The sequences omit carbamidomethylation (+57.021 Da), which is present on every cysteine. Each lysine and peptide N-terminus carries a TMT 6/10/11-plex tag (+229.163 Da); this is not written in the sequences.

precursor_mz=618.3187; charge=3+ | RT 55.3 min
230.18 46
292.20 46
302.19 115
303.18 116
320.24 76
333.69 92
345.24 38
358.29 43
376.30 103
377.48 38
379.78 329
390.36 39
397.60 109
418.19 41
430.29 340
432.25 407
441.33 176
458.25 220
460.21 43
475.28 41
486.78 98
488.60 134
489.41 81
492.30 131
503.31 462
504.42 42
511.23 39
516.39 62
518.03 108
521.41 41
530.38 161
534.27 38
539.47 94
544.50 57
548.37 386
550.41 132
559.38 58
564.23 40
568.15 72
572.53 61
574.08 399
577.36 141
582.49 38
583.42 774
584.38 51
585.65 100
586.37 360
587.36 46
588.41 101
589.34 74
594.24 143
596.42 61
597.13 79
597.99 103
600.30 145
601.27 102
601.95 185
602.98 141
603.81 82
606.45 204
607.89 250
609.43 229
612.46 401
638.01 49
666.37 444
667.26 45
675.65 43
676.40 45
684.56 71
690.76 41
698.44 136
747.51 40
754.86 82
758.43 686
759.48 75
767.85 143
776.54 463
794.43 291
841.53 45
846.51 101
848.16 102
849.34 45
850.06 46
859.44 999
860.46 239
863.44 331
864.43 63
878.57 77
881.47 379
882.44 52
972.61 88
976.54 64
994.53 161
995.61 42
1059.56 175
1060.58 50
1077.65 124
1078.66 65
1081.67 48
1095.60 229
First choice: DSAYQSITHYRPVS
P(correct): 99%
Bond coverage: 11 of 13
Organism: Homo sapiens
Interpreted peaks:
* 302.19 = y3
* 345.24 = b1
* 379.78 = y6++
* 430.29 = y7++
* 432.25 = b2
* 441.33 = y4-NH3 or b6++
* 458.25 = y4
* 475.28 = a3
* 486.78 = y8++
* 503.31 = b3
* 504.42 = b3 13C
* 530.38 = y9++
* 539.47 = b8-H2O++
* 548.37 = b8++
* 583.42 = b13+++
* 594.24 = y10++
* 607.89 = b9-H2O++
* 612.46 = prec-H2O+++
* 666.37 = b4
* 667.26 = b4 13C
* 698.44 = b10++
* 754.86 = y13++
* 758.43 = y6
* 759.48 = y6 13C
* 776.54 = b11++
* 794.43 = b5
* 859.44 = y7
* 860.46 = y7 13C
* 863.44 = b6-H2O
* 881.47 = b6
* 882.44 = b6 13C
* 972.61 = y8
* 976.54 = b7-H2O
* 994.53 = b7
* 995.61 = b7 13C
* 1059.56 = y9
* 1060.58 = y9 13C
* 1095.60 = b8

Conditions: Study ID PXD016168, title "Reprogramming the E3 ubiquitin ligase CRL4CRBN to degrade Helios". Taxon: Homo sapiens. Experimental condition: run type: fraction series; strain: Jurkat; material: cells; health: T-cell acute lymphoblastic leukemia cell line; time: 4 hours; tmt channels: vehicle (DMSO) x3, ALV1 1 µM, ALV2 1 µM; fraction: 8. Enzymatic digestion was performed using trypsin. The measurements used Orbitrap Fusion Lumos as the mass spectrometer and CID for fragmentation. MS2 resolution: low (0.5 m/z tolerance).